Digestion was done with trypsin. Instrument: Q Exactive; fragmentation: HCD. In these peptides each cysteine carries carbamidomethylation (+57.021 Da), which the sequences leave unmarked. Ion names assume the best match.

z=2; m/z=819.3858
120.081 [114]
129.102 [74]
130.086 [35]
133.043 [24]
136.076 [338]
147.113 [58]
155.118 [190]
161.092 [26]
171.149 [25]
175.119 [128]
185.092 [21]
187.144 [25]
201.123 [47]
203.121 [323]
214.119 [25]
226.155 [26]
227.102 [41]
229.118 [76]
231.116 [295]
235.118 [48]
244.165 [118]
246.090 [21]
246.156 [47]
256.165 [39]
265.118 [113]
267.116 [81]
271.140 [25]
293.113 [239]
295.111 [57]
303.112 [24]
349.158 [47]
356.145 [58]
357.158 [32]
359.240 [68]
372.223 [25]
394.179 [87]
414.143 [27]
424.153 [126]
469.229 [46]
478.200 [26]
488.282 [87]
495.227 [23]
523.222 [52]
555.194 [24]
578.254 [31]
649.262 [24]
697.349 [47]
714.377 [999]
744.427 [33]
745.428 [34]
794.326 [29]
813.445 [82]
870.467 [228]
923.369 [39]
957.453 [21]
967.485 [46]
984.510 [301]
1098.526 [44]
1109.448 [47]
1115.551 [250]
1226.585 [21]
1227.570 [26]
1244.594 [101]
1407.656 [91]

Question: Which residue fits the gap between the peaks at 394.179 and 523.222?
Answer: Gap 129.043: glutamate (E), residue mass 129.043.

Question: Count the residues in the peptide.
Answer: 14 residues long.

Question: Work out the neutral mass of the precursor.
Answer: Evaluating 2 × (m/z − 1.00728) gives 1636.757 Da.

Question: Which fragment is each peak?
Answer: y1 +R = 175.12, y2 +A = 246.16, y3 +L = 359.24, y4 +E = 488.28, y6 +PE = 714.38, y7 +V = 813.45, y8 +G = 870.47, y9 +N = 984.51, y10 +M = 1115.55, y11 +E = 1244.59, y12 +Y = 1407.66, b2 +VM = 231.12, b3 +Y = 394.18, b4 +E = 523.22, y6-NH3 = 697.35, y9-NH3 = 967.49, y10-NH3 = 1098.53, y11-H2O = 1226.59, y11-NH3 = 1227.57, a2 = 203.12, a4 = 495.23, int(PE) = 227.10, int(MN) = 246.09, int(YE-CO) = 265.12, int(MY-CO) = 267.12, int(NGV) = 271.14, int(YE) = 293.11, int(MY) = 295.11, int(MNG) = 303.11, int(PEE) = 356.15, int(MYE) = 424.15, int(PEEL) = 469.23, int(MYEM) = 555.19, immonium Y = 136.08

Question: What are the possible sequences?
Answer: VMYEMNGVPEELAR (confidence 0.99)

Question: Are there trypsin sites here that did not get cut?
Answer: Zero.

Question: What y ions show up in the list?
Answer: y1, y2, y3, y4, y6, y7, y8, y9, y10, y11 and y12.